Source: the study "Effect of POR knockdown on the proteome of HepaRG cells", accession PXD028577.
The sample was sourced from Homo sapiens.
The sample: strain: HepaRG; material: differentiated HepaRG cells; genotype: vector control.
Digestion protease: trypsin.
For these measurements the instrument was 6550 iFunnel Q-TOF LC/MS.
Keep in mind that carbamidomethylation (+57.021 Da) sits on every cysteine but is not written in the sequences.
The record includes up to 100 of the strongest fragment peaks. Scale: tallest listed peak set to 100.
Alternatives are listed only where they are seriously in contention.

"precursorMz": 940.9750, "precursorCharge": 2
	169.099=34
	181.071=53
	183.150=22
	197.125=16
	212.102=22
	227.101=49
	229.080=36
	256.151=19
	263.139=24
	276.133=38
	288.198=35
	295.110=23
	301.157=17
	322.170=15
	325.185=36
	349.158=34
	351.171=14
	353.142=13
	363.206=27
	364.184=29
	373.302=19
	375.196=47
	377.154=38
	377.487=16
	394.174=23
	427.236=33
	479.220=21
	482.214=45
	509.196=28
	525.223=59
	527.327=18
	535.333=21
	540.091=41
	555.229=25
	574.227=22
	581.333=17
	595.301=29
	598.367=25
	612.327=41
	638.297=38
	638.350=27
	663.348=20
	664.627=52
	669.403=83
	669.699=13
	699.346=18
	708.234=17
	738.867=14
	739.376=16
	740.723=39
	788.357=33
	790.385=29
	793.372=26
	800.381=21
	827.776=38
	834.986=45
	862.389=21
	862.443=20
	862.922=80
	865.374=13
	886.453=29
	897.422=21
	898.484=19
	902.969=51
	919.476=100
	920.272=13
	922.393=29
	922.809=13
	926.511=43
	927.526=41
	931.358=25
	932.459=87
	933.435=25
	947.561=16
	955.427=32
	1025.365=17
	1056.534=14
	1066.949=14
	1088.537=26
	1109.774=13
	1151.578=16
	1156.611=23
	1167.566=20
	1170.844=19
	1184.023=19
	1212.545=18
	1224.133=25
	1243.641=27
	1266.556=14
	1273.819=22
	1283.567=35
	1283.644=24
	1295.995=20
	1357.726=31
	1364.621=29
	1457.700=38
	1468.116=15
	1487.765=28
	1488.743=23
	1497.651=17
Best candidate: (+43.01)-HNVMISTEWAAPNVLR
Match probability: 80%
Also possible: other - 20%
Observed mass: 1879.935 Da
Fragment matches:
p-NH3++: 932.459
y6: 669.403
b4: 525.223
b1: 181.071
y8: 926.511
b3-NH3: 377.154
b5: 638.297
b11: 1283.567
y2: 288.198
b14-H2O++: 788.357
b8: 955.427
y13: 1487.765
y11: 1243.641
y5: 598.367
b2: 295.110
y10: 1156.611
b10: 1212.545
y5-NH3: 581.333
b11-NH3: 1266.556